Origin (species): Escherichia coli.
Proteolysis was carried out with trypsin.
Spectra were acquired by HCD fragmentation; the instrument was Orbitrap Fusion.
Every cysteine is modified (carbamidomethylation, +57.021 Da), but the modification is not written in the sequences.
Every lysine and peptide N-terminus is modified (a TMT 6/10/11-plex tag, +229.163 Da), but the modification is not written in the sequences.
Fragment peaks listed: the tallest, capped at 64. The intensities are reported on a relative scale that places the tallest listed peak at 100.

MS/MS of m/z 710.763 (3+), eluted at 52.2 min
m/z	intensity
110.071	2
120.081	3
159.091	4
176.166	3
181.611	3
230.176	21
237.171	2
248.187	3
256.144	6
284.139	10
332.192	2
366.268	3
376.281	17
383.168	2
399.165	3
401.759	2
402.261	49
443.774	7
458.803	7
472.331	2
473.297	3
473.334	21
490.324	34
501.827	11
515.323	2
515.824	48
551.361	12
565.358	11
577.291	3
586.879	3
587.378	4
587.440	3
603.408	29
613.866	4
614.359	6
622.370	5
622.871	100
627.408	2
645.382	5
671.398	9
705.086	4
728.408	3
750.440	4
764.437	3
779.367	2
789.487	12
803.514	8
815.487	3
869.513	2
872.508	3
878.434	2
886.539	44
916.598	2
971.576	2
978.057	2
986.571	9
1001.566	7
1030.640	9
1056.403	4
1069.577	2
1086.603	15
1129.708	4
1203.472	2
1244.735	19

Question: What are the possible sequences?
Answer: KTDLNVDPWINK - 99%

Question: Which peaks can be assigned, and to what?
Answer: 622.871 (b7(2+)) | 402.261 (b3(2+)) | 515.824 (b5(2+)) | 886.539 (y5) | 490.324 (y2) | 603.408 (y3) | 1244.735 (b7) | 376.281 (y1) | 789.487 (y4) | 565.358 (b6(2+)) | 1030.640 (b5) | 671.398 (b8(2+)) | 803.514 (b3) | 458.803 (b4(2+)) | 443.774 (y5(2+)) | 1001.566 (y6) | 614.359 (b7-17(2+)) | 705.086 (precursor-17(3+)) | 159.091 (imm W) | 613.866 (b7-18(2+)) | 1129.708 (b6) | 764.437 (b9(2+)) | 587.440 (b1) | 473.297 (y2-17) | 916.598 (b4) | 869.513 (y5-17)